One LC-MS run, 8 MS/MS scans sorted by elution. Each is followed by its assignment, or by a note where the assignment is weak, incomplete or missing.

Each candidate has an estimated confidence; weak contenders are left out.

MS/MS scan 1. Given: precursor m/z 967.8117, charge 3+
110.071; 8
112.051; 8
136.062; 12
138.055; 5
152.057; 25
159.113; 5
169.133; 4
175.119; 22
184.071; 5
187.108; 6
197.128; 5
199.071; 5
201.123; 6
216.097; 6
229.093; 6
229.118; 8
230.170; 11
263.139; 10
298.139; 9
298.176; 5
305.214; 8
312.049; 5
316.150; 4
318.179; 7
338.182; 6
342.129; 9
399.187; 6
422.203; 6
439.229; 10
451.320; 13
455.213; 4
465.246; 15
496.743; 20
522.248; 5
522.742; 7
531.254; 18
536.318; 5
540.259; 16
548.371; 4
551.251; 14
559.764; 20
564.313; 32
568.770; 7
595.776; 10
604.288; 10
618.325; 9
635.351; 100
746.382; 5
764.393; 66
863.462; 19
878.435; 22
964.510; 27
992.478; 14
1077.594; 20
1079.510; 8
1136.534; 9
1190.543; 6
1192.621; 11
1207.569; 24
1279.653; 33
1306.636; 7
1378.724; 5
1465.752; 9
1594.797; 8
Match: (+304.21)-C(+57.02)VAENNSGAVESVSDLTVEPVTYR via the M+1 peak 99%
Backbone bonds with an ion: 21 of 23
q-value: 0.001
Source protein: Isoform 6 of Titin (TTN, Q8WZ42-6)
Location: 4231-4254
Order taken from the database: V18-E19, P20-V21
Fragment matches:
* 159.113 = SV-CO internal
* 169.133 = PV-CO internal
* 175.119 = y1
* 187.108 = SV internal
* 197.128 = PV internal
* 201.123 = TV internal
* 216.097 = SGA internal
* 229.093 = NN internal
* 229.118 = VE internal
* 298.139 = VES-H2O internal
* 298.176 = PVT internal
* 305.214 = cleaved tag
* 316.150 = VES internal
* 318.179 = y5 2+
* 338.182 = y2
* 422.203 = y3-NH3
* 439.229 = y3
* 465.246 = b1
* 536.318 = a2
* 564.313 = b2
* 618.325 = y5-NH3
* 635.351 = b3
* 746.382 = b4-H2O
* 764.393 = b4
* 863.462 = y7
* 878.435 = b5
* 964.510 = y8
* 992.478 = b6
* 1077.594 = y9
* 1079.510 = b7
* 1136.534 = b8
* 1190.543 = b9-NH3
* 1192.621 = y10
* 1207.569 = b9
* 1279.653 = y11
* 1306.636 = b10
* 1378.724 = y12
* 1465.752 = y13
* 1594.797 = y14

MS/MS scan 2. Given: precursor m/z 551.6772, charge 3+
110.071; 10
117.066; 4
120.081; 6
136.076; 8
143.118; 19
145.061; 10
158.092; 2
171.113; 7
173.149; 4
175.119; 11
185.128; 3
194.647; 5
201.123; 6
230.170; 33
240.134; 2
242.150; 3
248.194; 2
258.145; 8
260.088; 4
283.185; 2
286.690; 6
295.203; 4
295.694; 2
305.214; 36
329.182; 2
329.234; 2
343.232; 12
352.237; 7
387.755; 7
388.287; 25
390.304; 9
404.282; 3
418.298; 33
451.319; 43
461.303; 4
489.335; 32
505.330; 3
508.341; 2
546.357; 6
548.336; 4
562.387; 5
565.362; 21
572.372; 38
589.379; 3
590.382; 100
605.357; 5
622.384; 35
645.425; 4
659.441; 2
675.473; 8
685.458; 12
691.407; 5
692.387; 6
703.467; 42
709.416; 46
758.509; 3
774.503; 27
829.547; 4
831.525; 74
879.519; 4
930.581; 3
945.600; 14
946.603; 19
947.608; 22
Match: (+304.21)-LATIAGISGNK(+304.21) 99%
Backbone bonds with an ion: 10 of 10
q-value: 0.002
Source protein: Unconventional myosin-XVIIIa (MYO18A, Q92614)
Location: 515-525
Order taken from the database: none
Fragment matches:
* 117.066 = SG-CO internal
* 143.118 = GI-CO internal
* 145.061 = SG internal
* 171.113 = GI internal
* 185.128 = IA internal
* 201.123 = IS internal
* 240.134 = GIS-H2O internal
* 242.150 = IAG internal
* 258.145 = GIS internal
* 283.185 = y2 2+
* 305.214 = cleaved tag
* 329.182 = AGIS internal
* 390.304 = a1
* 418.298 = b1
* 451.319 = y1
* 489.335 = b2
* 548.336 = y2-NH3
* 562.387 = a3
* 565.362 = y2
* 572.372 = b3-H2O
* 590.382 = b3
* 605.357 = y3-NH3
* 622.384 = y3
* 675.473 = a4
* 685.458 = b4-H2O
* 691.407 = y4-H2O
* 692.387 = y4-NH3
* 703.467 = b4
* 709.416 = y4
* 774.503 = b5
* 831.525 = b6
* 879.519 = y6

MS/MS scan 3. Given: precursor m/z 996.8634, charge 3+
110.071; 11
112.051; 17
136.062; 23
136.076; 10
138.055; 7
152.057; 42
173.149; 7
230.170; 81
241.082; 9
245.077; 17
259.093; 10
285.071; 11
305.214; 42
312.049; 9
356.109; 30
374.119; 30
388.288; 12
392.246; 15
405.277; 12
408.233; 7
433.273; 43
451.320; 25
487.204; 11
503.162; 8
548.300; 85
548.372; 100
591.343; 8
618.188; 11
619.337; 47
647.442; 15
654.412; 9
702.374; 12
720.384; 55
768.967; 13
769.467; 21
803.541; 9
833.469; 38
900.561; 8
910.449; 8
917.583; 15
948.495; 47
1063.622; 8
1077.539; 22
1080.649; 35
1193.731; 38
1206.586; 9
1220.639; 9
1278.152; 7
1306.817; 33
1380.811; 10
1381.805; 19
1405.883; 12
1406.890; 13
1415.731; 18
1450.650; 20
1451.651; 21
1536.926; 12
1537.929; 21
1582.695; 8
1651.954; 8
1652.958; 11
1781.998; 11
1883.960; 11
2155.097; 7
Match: (+304.21)-QDATLDEEEDMVIIYNRVPK(+304.21) via the M+2 peak 99%
Backbone bonds with an ion: 19 of 19
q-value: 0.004
Source protein: Heparan sulfate 2-O-sulfotransferase 1 (HS2ST1, Q7LGA3)
Location: 64-83
Order taken from the database: none
Fragment matches:
* 136.076 = imm. Y
* 241.082 = EE-H2O internal
* 245.077 = DE internal
* 259.093 = EE internal
* 305.214 = cleaved tag
* 356.109 = DEE-H2O internal
* 374.119 = DEE internal
* 405.277 = a1
* 433.273 = b1
* 451.320 = y1
* 487.204 = LDEE internal
* 503.162 = DEEE internal
* 548.300 = b2
* 548.372 = y2
* 591.343 = a3
* 619.337 = b3
* 647.442 = y3
* 702.374 = b4-H2O
* 720.384 = b4
* 768.967 = y10 2+
* 769.467 = y10 2+ 13C
* 803.541 = y4
* 833.469 = b5
* 900.561 = y5-NH3
* 917.583 = y5
* 948.495 = b6
* 1063.622 = y6-NH3
* 1077.539 = b7
* 1080.649 = y6
* 1193.731 = y7
* 1206.586 = b8
* 1306.817 = y8
* 1405.883 = y9
* 1406.890 = y9 13C
* 1450.650 = b10
* 1451.651 = b10 13C
* 1536.926 = y10
* 1537.929 = y10 13C
* 1651.954 = y11
* 1652.958 = y11 13C

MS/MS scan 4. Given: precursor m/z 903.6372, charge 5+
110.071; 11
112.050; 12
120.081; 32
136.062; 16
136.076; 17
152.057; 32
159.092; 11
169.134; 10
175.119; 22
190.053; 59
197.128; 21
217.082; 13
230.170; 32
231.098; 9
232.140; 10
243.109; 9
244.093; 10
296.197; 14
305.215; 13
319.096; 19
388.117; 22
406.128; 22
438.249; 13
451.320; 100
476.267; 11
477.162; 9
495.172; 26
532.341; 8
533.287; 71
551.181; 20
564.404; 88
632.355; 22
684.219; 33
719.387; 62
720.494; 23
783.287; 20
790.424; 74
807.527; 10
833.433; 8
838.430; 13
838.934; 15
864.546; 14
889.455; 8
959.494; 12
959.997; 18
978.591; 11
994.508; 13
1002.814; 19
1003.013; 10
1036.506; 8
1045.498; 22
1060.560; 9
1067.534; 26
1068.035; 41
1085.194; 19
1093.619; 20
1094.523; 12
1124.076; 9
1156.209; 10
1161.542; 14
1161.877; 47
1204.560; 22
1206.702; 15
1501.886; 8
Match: (+304.21)-NLTANGVASREEEEISELQ(+0.98)EDDRDQFSDQLASVGMLGR 25% / (+304.21)-NLTANGVASREEEEISELQEDDRDQ(+0.98)FSDQLASVGMLGR 20% / (+304.21)-NLTANGVASREEEEISELQEDDRDQFSDQ(+0.98)LASVGMLGR 15% / (+304.21)-NLTANGVASREEEEISELQEDDRDQFSDQLASVGMLGR via the M+1 peak 15% / other 25%
Fragment matches (first sequence):
* 120.081 = imm. F
* 175.119 = y1
* 232.140 = y2
* 243.109 = ANG internal
* 305.215 = cleaved tag
* 476.267 = y4
* 532.341 = b2
* 533.287 = y5
* 632.355 = y6
* 719.387 = y7
* 790.424 = y8
* 838.430 = b13 2+
* 838.934 = b13 2+ 13C
* 959.494 = b15 2+
* 959.997 = b15 2+ 13C
* 1002.814 = b24 3+
* 1003.013 = b16 2+
* 1045.498 = b25 3+
* 1067.534 = b17 2+
* 1068.035 = b17 2+ 13C
* 1094.523 = b26 3+
* 1124.076 = b18 2+
* 1161.877 = b28 3+
* 1204.560 = b29 3+

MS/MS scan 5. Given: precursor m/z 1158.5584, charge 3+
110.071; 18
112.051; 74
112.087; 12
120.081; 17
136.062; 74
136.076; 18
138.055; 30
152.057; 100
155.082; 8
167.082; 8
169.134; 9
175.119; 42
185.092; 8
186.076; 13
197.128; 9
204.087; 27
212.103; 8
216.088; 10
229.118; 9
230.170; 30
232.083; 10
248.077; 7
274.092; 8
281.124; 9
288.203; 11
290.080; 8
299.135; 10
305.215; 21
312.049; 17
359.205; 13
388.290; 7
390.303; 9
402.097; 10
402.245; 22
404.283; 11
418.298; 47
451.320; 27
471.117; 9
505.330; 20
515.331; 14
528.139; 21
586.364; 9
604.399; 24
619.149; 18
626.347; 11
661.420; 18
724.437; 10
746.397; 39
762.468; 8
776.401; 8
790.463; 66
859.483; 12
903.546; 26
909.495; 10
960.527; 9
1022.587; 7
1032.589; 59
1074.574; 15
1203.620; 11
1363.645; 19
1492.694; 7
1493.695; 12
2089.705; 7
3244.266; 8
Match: (+304.21)-ISVGEIEPSNYGSDDLEC(+57.02)ENTIC(+57.02)ALNIR via the M+1 peak 98%
Backbone bonds with an ion: 19 of 27
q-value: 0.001
Source protein: Cortactin-binding protein 2 (CTTNBP2, Q8WZ74)
Location: 974-1001
Order taken from the database: P8-L16
Fragment matches:
* 112.087 = imm. R-NH3
* 136.076 = imm. Y
* 175.119 = y1
* 281.124 = PSN-H2O internal
* 288.203 = y2
* 299.135 = PSN internal
* 305.215 = cleaved tag
* 390.303 = a1
* 402.245 = y3
* 418.298 = b1
* 505.330 = b2
* 515.331 = y4
* 586.364 = y5
* 604.399 = b3
* 661.420 = b4
* 746.397 = y6
* 762.468 = a5
* 790.463 = b5
* 859.483 = y7
* 903.546 = b6
* 960.527 = y8
* 1032.589 = b7
* 1074.574 = y9
* 1203.620 = y10
* 1363.645 = y11
* 1492.694 = y12
* 1493.695 = y12 13C

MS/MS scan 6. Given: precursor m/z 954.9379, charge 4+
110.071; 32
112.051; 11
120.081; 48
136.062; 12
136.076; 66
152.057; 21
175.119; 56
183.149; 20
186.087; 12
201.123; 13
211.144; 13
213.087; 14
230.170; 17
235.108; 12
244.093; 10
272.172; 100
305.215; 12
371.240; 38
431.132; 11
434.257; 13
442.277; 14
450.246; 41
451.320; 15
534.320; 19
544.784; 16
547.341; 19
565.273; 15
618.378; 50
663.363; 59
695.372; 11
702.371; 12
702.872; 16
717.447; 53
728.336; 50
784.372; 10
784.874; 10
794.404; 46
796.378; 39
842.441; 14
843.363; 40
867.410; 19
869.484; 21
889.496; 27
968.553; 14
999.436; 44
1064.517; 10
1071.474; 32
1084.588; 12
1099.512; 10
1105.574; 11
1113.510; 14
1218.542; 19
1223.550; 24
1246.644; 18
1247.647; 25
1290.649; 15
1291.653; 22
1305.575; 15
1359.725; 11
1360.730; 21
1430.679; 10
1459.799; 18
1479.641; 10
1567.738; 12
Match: (+304.21)-SAAEMYGSSFDLDYGFQRDYYDGMYSFPAR via the M+3 peak 55% / (+304.21)-AASESSLESSSSYNSETPSTPETSSTSLSTSC(+57.02)PR via the M+1 peak 10% / (+304.21)-SAAEMYGSSFDLDYGFQ(+0.98)RDYYDGMYSFPAR via the M+2 peak 5% / other 30%
Fragment matches (first sequence):
* 120.081 = imm. F
* 136.076 = imm. Y
* 175.119 = y1
* 305.215 = cleaved tag
* 534.320 = b3
* 663.363 = b4
* 794.404 = b5

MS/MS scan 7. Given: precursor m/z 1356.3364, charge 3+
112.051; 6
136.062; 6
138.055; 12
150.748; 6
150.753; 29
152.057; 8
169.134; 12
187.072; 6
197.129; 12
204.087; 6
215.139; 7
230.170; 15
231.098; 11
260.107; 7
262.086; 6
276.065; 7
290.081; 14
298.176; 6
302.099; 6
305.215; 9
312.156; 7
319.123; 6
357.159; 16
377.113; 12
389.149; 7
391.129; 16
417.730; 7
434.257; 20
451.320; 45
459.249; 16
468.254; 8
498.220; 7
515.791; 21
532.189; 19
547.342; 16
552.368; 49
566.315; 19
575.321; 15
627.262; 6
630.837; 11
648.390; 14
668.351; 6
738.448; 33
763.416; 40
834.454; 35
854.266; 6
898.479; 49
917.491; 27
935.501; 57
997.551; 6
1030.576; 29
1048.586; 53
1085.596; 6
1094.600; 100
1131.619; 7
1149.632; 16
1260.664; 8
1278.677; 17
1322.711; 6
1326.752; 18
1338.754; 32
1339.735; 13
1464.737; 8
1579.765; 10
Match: (+304.21)-ELTDATITEGEDLTLVC(+57.02)ETSTC(+57.02)DIPVC(+57.02)WTK(+304.21) via the M+1 peak 99%
Backbone bonds with an ion: 18 of 29
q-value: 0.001
Source protein: Obscurin (OBSCN, Q5VST9)
Location: 3101-3130
Order taken from the database: G10-E11, L13-C22, D23-I24
Fragment matches:
* 169.134 = PV-CO internal
* 187.072 = DA internal
* 197.129 = PV internal
* 215.139 = LT internal
* 231.098 = TE internal
* 260.107 = VC(+57.02) internal
* 262.086 = TC(+57.02) internal
* 276.065 = C(+57.02)D internal
* 290.081 = C(+57.02)E internal
* 302.099 = GED internal
* 305.215 = cleaved tag
* 357.159 = PVC(+57.02) internal
* 377.113 = TC(+57.02)D internal
* 389.149 = VC(+57.02)E internal
* 391.129 = C(+57.02)ET internal
* 434.257 = b1
* 451.320 = y1
* 547.342 = b2
* 552.368 = y2
* 648.390 = b3
* 738.448 = y3
* 763.416 = b4
* 834.454 = b5
* 898.479 = y4
* 917.491 = b6-H2O
* 935.501 = b6
* 997.551 = y5
* 1030.576 = b7-H2O
* 1048.586 = b7
* 1094.600 = y6
* 1131.619 = b8-H2O
* 1149.632 = b8
* 1260.664 = b9-H2O
* 1278.677 = b9
* 1322.711 = y8
* 1464.737 = b11
* 1579.765 = b12

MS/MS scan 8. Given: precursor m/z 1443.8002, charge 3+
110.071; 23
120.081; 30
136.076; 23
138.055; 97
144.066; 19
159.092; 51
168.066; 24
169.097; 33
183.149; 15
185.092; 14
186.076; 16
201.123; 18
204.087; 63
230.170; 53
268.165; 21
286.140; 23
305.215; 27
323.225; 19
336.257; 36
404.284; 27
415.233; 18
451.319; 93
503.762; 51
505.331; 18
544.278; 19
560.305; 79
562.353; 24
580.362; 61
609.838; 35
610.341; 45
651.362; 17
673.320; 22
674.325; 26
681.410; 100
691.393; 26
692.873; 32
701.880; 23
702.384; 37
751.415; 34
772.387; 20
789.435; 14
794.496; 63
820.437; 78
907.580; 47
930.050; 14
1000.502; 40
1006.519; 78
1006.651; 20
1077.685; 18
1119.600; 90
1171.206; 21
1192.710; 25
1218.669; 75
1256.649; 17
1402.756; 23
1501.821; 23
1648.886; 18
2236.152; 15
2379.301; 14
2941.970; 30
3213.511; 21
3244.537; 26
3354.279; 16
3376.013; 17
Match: (+304.21)-VTGEEWLVTTVGAYLPAVFEEVLDLVDAVILTEK(+304.21) via the M+2 peak 90%
Backbone bonds with an ion: 16 of 33
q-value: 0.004
Source protein: Major vault protein (MVP, Q14764)
Location: 191-224
Order taken from the database: T9-V26
Fragment matches:
* 120.081 = imm. F
* 136.076 = imm. Y
* 159.092 = imm. W
* 169.097 = PA internal
* 201.123 = VT internal
* 268.165 = PAV internal
* 286.140 = VDA internal
* 305.215 = cleaved tag
* 404.284 = b1
* 415.233 = PAVF internal
* 451.319 = y1
* 505.331 = b2
* 544.278 = PAVFE internal
* 562.353 = b3
* 580.362 = y2
* 673.320 = PAVFEE internal
* 674.325 = PAVFEE internal 13C
* 681.410 = y3
* 691.393 = b4
* 794.496 = y4
* 820.437 = b5
* 907.580 = y5
* 1006.519 = b6
* 1006.651 = y6
* 1077.685 = y7
* 1119.600 = b7
* 1192.710 = y8
* 1218.669 = b8
* 1402.756 = b10-H2O
* 1501.821 = b11-H2O

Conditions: Species: Homo sapiens. Proteins were cut into peptides with trypsin. Run on Orbitrap Exploris 480, fragmented with HCD.